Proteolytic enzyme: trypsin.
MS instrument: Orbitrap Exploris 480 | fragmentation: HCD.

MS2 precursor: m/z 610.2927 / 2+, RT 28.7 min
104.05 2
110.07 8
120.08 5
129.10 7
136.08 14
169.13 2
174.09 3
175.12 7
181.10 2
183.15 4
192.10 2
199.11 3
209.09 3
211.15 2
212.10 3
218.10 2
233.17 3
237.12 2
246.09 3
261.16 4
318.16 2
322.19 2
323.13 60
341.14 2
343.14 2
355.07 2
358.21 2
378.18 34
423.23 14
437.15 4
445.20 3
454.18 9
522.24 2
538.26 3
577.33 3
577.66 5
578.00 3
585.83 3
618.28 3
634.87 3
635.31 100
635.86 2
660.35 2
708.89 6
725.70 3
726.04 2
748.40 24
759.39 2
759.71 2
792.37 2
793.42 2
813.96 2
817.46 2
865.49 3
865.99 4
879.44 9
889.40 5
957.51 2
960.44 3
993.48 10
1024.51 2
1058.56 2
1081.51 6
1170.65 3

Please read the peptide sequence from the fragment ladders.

A precursor at m/z 610.2927 with charge 2+ means a neutral mass of 1218.571 Da.

y fragments, read from the C-terminus, starting with one water and one proton (19.018):
y1 175.12: +156.10 = R
y2 322.19: +147.07 = F
y3 423.23: +101.04 = T
y4 538.26: +115.03 = D
y5 635.31: +97.05 = P
y6 748.40: +113.09 = L/I
y7 879.44: +131.04 = M
y8 993.48: +114.04 = N
Remaining mass between the last y ion and MH+: 226.10 = a mass that would fit E + P

So far the sequence reads [gap 226.10]NMLPDTFR, with masses in place of the unread parts. Any L could be I.

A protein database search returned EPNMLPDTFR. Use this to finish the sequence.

Gap 226.10 -> EP (226.095)
Total: 1218.570 Da calculated, 1218.571 Da from the precursor.

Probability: 0.99
Explained peaks: 104.05 imm M, 120.08 imm F, 175.12 y1, 183.15 LP-CO internal, 199.11 a2, 209.09 b2-H2O, 211.15 LP internal, 212.10 PN internal, 218.10 NM-CO internal, 246.09 NM internal, 318.16 y5++, 322.19 y2, 323.13 b3-H2O, 341.14 b3, 343.14 PNM internal, 423.23 y3, 454.18 b4-H2O, 538.26 y4, 618.28 y5-NH3, 635.31 y5, 748.40 y6, 879.44 y7, 993.48 y8